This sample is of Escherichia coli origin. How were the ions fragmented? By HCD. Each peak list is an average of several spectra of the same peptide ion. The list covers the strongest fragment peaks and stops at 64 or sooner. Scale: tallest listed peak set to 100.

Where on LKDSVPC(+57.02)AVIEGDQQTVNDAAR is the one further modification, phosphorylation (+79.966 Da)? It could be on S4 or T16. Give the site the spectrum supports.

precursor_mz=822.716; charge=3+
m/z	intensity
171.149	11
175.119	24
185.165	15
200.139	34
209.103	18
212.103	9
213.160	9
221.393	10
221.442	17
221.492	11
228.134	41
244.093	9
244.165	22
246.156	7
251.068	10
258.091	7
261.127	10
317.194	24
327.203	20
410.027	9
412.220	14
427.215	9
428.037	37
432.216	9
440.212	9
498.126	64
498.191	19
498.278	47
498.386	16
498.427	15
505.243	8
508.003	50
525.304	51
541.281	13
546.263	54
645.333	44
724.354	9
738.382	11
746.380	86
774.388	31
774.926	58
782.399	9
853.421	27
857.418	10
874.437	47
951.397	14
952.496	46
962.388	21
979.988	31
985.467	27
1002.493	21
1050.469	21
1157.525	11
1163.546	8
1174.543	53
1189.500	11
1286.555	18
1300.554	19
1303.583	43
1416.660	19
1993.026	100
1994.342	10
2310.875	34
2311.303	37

The site of modification is S4; the peptide is LKDS(+79.97)VPC(+57.02)AVIEGDQQTVNDAAR. The fragment evidence, y7 at 746.380, y8 at 874.437 and y11 at 1174.543, agrees with S4 but not with T16.

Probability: 0.99
Peak identities:
175.119  y1
185.165  internal-VI-CO
213.160  internal-VI
244.093  internal-DQ
246.156  y2
258.091  internal-PC(+57.02)
317.194  y3
427.215  b8-H3PO4++
432.216  y4
525.304  b5-H3PO4
541.281  internal-PC(+57.02)AVI
546.263  y5
645.333  y6
746.380  y7
853.421  b8-H3PO4
857.418  y8-NH3
874.437  y8
951.397  b8
952.496  b9-H3PO4
985.467  y9-NH3
1002.493  y9
1050.469  b9
1157.525  y11-NH3
1163.546  b10
1174.543  y11
1286.555  y12-NH3
1303.583  y12
1416.660  y13